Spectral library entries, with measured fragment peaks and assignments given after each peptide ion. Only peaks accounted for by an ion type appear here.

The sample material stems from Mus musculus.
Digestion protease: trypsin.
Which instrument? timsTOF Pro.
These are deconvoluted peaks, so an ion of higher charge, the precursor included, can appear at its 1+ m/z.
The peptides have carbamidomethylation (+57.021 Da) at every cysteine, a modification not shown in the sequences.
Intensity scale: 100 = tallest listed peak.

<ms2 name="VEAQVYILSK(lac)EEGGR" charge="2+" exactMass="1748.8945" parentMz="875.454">
<mass>428.2119 527.2813 547.2423 690.3448 747.3616 775.4370 786.4030 803.4306 834.3939 916.5089 947.4770 1003.5380 1060.5585 1223.6267 1322.6938 1450.7476 1521.7917 1749.8986</mass>
<intensity>4 13 4 10 7 2 1 13 17 13 10 1 8 14 2 2 4 100</intensity>
<ann>"b4+" "b5+" "y5+" "b6+" "y6+" "a7+" "b7-NH3+" "b7+" "y7+" "b8+" "y8+" "b9+" "y9+" "y10+" "y11+" "y12+" "y13+" "p+"</ann>
</ms2>
Probability correct: 90%

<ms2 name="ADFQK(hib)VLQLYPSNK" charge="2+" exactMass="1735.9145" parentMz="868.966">
<mass>299.1328 334.1393 348.1848 427.2284 428.2106 434.2022 445.2389 462.1975 589.3356 608.3025 676.3270 704.3594 721.3871 730.3737 747.4009 757.3851 758.3763 767.4126 775.3975 775.9317 832.4216 849.4428 888.4803 945.5006 962.5282 998.5339 1016.5439 1061.5948 1101.6250 1111.6154 1129.6218 1275.7358 1292.6873 1386.7725 1403.7916 1736.9193</mass>
<intensity>3 2 6 3 3 2 91 8 3 60 35 6 31 5 3 2 9 2 49 6 3 37 22 3 53 2 17 40 2 4 31 4 28 3 18 100</intensity>
<ann>"int. PSN" "b3+" "y3+" "y4-H2O+" "y4-NH3+" "a4+" "y4+" "b4+" "int. FQK(hib)V" "y5+" "b5+" "y6-NH3+" "y6+" "b12-NH3++" "a6+" "b6-H2O+" "b6-NH3+" "y12-NH3++" "b6+" "y12++" "y7-NH3+" "y7+" "b7+" "y8-NH3+" "y8+" "b8-H2O+" "b8+" "y9+" "a9+" "b9-H2O+" "b9+" "y10+" "b10+" "y11-NH3+" "y11+" "p+"</ann>
</ms2>
Probability correct: 90%